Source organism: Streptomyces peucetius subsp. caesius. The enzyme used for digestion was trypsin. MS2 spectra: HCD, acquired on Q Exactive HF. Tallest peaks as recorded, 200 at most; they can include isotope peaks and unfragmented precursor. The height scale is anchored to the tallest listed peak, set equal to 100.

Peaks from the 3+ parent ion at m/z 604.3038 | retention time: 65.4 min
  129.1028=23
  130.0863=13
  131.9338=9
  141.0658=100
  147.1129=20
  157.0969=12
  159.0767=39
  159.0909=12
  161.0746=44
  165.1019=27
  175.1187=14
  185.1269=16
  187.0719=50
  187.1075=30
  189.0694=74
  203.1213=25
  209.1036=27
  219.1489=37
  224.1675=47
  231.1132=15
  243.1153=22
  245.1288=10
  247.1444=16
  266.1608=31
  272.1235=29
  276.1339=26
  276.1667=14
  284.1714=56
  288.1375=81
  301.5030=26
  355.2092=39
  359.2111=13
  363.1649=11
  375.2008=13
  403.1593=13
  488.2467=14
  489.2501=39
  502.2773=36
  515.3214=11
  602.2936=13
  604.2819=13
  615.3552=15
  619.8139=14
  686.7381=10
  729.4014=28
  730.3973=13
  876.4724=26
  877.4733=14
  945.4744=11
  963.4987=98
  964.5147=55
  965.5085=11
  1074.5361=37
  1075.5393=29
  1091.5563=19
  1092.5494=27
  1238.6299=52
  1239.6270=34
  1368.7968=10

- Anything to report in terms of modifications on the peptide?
  No.

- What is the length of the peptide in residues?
  Length: 16 residues.

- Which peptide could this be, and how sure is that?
  ADVGMVFQSFNLFAHK
Confidence: 99%
Alternatives: nothing close

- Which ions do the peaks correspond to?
  129.1028,y1-H2O
130.0863,y1-NH3
147.1129,y1
159.0767,a2
187.0719,b2
266.1608,y2-H2O
272.1235,int DVG
284.1714,y2
288.1375,int VGM
355.2092,y3
363.1649,int FQS
375.2008,int VFQ
502.2773,y4
615.3552,y5
619.8139,y10 2+
729.4014,y6
876.4724,y7
877.4733,y7 M+1
963.4987,y8
1074.5361,y9-NH3
1075.5393,y9-NH3 M+1
1091.5563,y9
1238.6299,y10
1239.6270,y10 M+1

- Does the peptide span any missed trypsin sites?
  None.

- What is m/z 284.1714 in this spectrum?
  m/z 284.1714 corresponds to y2, i.e. the last 2 residues (HK), charge 1+.

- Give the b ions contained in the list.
  b2.

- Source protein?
  Amino acid ABC transporter ATP-binding protein (OGH68_27330, A0ABY6IF47), residues 95 to 110 (not unique: other genes encoding it, 1).